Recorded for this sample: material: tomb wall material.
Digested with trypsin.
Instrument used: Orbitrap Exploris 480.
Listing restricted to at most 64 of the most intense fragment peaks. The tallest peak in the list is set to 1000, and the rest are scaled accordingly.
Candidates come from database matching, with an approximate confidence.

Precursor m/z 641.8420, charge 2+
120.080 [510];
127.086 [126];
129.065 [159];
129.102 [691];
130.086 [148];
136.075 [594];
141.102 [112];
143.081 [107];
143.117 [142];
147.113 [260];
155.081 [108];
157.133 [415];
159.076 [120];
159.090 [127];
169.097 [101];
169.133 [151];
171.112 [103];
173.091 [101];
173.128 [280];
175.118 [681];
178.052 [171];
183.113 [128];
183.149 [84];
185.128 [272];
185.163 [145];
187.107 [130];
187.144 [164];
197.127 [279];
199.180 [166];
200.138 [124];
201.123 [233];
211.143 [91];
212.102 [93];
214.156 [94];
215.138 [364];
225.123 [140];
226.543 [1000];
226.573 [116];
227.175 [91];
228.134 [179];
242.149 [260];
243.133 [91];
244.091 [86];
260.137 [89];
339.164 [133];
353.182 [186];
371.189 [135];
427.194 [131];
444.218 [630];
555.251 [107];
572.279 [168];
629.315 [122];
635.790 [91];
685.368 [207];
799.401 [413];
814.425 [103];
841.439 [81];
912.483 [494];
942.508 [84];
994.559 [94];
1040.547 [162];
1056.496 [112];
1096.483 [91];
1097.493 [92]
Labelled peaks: 175.12 y(1), 215.14 a(2), 225.12 b(2)-H2O, 243.13 b(2), 353.18 b(3)-H2O, 371.19 b(3), 427.19 y(4)-NH3, 444.22 y(4), 555.25 y(5)-NH3, 572.28 y(5), 685.37 y(6), 799.40 y(7), 912.48 y(8), 1040.55 y(9)
Candidate peptides:
#1 ELQLNLQPGDR (99%)
Matched intensity: 29%
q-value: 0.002
Precursor neutral mass: 1281.669 Da